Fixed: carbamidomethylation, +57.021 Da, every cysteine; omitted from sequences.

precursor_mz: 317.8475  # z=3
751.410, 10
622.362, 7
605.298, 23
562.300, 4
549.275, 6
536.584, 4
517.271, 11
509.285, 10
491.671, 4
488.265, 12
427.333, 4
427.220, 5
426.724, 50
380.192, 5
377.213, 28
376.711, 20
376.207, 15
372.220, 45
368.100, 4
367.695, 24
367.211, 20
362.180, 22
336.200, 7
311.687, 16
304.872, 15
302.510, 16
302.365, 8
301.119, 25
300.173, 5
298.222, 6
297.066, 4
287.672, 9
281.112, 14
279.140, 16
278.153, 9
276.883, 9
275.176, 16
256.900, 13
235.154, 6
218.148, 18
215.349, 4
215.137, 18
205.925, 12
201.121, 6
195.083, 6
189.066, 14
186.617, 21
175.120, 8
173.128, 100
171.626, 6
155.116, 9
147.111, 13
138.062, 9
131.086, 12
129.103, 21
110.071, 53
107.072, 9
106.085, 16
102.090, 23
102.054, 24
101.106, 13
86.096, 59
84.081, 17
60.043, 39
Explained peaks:
- 173.128: a2
- 86.096: immonium L/I
- 110.071: immonium H
- 372.220: y4
- 367.695: b7²⁺
- 102.054: immonium E
- 362.180: int. ELH-H2O
- 186.617: y4²⁺
- 129.103: y1-H2O
- 218.148: y2
- 84.081: immonium K-NH3
- 275.176: y3
- 311.687: y6²⁺
- 376.207: y7²⁺
- 147.111: y1
- 101.106: immonium K
- 751.410: y7
- 509.285: y5
- 622.362: y6
- 201.121: b2
- 380.192: int. ELH
- 562.300: b5-H2O
Suggested sequence: SIELHPGAK
Confidence in the match: 0.99
Modifications: none
Formula: C42H70N12O13
Calculated mass: 950.5185 Da
Error: +2.2 ppm
Cleavages seen: 7 of 8
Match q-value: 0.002
Cleavage: one end was not made by the enzyme
Order taken from the database: S1-I2

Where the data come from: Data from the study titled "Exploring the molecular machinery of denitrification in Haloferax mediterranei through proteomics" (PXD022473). organism=Haloferax mediterranei ATCC 33500. Conditions of this sample: strain: R-4 (ATCC 33500); material: membrane fraction (detergent micelles); genotype: wild type; treatment: anaerobic with 50 mM nitrate (denitrifying); time: 6 days anaerobic incubation; medium: 20% salt water with 0.5% yeast extract; extract: Triton X-100 solubilised membrane proteins; method: reversed-phase peptide LC, positive ESI QTOF, Auto MS/MS. The digestion used trypsin. Acquired with CID fragmentation.